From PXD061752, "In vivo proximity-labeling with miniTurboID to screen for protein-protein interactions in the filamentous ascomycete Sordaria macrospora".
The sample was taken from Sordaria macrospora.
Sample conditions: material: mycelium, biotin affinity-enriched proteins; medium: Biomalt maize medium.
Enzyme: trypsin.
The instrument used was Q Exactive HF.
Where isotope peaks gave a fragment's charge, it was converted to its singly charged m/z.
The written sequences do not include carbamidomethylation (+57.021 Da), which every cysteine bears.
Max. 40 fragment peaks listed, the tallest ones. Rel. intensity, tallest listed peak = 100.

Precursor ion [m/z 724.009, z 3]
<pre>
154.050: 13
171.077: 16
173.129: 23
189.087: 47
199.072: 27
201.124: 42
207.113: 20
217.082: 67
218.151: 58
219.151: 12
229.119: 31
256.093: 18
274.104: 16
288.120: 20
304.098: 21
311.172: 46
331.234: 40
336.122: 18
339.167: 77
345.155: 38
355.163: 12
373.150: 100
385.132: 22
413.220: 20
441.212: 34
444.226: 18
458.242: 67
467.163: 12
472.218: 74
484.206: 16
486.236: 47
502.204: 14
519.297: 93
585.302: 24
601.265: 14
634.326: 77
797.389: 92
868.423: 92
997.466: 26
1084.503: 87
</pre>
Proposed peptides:
- ID(-h2o)AGFVEGDTVSEAYDGMIAK [45%]
- IDAGFVEGD(-h2o)TVSEAYDGMIAK [5%]
The peaks do not settle the modification site.
Measured neutral mass: 2169.005 Da
Assigned peaks, assuming the first: 218.151 y2, 331.234 y3, 519.297 y5, 634.326 y6, 797.389 y7, 868.423 y8, 997.466 y9, 1084.503 y10, 339.167 b4, 486.236 b5, 585.302 b6, 201.124 y2-NH3, 311.172 a4, 458.242 a5, 189.087 DT-CO internal, 199.072 DT-H2O internal, 217.082 DT internal, 229.119 VE internal, 256.093 GDT-H2O internal, 274.104 GDT internal, 288.120 SEA internal, 304.098 DGM internal, 336.122 YDG internal, 373.150 D(-h2o)AGF internal, 467.163 YDGM internal